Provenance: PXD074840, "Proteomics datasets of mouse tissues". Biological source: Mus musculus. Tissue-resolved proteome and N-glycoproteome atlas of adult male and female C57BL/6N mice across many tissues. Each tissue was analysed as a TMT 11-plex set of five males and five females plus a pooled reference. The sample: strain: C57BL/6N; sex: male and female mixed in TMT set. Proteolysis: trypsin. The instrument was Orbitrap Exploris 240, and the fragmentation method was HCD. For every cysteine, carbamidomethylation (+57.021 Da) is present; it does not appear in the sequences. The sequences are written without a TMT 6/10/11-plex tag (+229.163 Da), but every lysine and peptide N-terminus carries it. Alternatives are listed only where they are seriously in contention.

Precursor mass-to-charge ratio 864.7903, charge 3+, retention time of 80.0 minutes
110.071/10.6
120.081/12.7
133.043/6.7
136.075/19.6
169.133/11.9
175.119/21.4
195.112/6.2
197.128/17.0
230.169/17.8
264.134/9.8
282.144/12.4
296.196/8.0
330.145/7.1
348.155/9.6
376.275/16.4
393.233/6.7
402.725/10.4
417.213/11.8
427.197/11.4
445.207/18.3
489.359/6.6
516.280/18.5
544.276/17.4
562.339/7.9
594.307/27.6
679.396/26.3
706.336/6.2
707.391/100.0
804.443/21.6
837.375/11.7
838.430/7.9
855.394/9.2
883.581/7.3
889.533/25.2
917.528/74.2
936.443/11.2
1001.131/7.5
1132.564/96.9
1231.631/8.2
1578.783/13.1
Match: YSGGLPLPPSYVPVVMSELSDR
Certainty: 99%
Close rivals: none in contention
Formula: C115[13C]4H187N26[15N]O35S
Monoisotopic mass: 2591.3508 Da
Share of listed intensity explained: 82%
Bond coverage: 12 of 21
Species: Mus musculus
Observed mass: 2591.349 Da
Order not shown by the fragments: S2-G4, P9-Y11, P13-V14, S17-D21
Annotated peaks:
mz,ion
136.075,immonium Y
169.133,VP-CO internal
175.119,y1
195.112,PP internal
197.128,VP internal
230.169,cleaved tag
264.134,PPS-H2O internal
282.144,PPS internal
296.196,VPV internal
330.145,PSY-H2O internal
348.155,PSY internal
393.233,b1
417.213,VVMS internal
445.207,PPSY internal
544.276,PPSYV internal
594.307,b4
679.396,a5
706.336,y6
707.391,b5
804.443,b6
837.375,y7
889.533,a7
917.528,b7
936.443,y8
1132.564,y10
1231.631,y11
1578.783,y14